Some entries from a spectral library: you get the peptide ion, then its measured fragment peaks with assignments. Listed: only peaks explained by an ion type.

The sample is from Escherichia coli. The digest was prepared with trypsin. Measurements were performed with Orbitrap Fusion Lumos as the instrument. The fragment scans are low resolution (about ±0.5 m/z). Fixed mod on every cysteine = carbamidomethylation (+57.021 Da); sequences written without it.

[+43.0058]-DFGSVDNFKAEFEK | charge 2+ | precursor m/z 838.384
BEGIN PEAKS
147.13, 100 = y_1
159.05, 94 = b_1
276.15, 79 = y_2
288.18, 32 = b_2-H2O
306.12, 87 = b_2
363.15, 49 = b_3
450.15, 46 = b_4
552.20, 39 = y_4
623.30, 51 = y_5
END PEAKS
Confidence: probable, 90%

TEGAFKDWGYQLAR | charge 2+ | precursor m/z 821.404
BEGIN PEAKS
158.13, 14 = y_1-NH3
159.11, 12 = immonium W
175.13, 35 = y_1
203.13, 46 = a_2
213.18, 8 = b_2-H2O
229.19, 11 = y_2-NH3
231.07, 51 = b_2
246.12, 14 = y_2
270.07, 11 = b_3-H2O
288.12, 73 = b_3
331.13, 11 = a_4
341.16, 9 = b_4-H2O or y_3-H2O
342.13, 12 = y_3-NH3 or b_4-NH3
359.14, 36 = b_4 or y_3
470.25, 8 = y_4-NH3
487.30, 11 = y_4
650.29, 13 = y_5
707.36, 41 = y_6
708.29, 11 = y_6 isotope
876.35, 8 = y_7-NH3
893.44, 100 = y_7
894.46, 40 = y_7 isotope
1008.46, 63 = y_8
1009.44, 24 = y_8 isotope
1136.53, 21 = y_9
1137.57, 12 = y_9 isotope
1283.54, 11 = b_11 or y_10
1411.66, 9 = y_12
END PEAKS
Confidence: confident, 99%

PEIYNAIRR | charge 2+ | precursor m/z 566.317
BEGIN PEAKS
136.06, 28 = immonium Y
157.08, 10 = y_1-H2O
175.11, 75 = y_1
199.11, 77 = a_2
227.14, 100 = b_2
258.08, 8 = y_4 2+
314.13, 10 = y_2-NH3
340.18, 37 = b_3
427.19, 10 = y_3-NH3
453.20, 31 = y_7 2+
503.18, 11 = b_4
515.31, 10 = y_4
612.32, 17 = y_5-NH3
613.27, 8 = y_5-NH3 isotope
629.32, 10 = y_5
775.35, 44 = y_6-NH3
792.32, 15 = y_6
793.30, 8 = y_6 isotope
905.48, 11 = y_7
957.41, 8 = b_8
1017.50, 29 = y_8-NH3
END PEAKS
Confidence: confident, 99%

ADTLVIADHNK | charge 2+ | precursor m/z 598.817
BEGIN PEAKS
110.18, 33 = immonium H
129.12, 67 = y_1-H2O
147.10, 32 = y_1
159.03, 32 = a_2
187.10, 100 = b_2
244.15, 28 = y_2-NH3
261.16, 39 = y_2
270.10, 88 = b_3-H2O
288.14, 96 = b_3
383.21, 43 = b_4-H2O
398.19, 92 = y_3
401.15, 33 = b_4
513.19, 27 = y_4
584.26, 54 = y_5
697.32, 69 = y_6
796.42, 45 = y_7
797.38, 21 = y_7 isotope
END PEAKS
Confidence: confident, 99%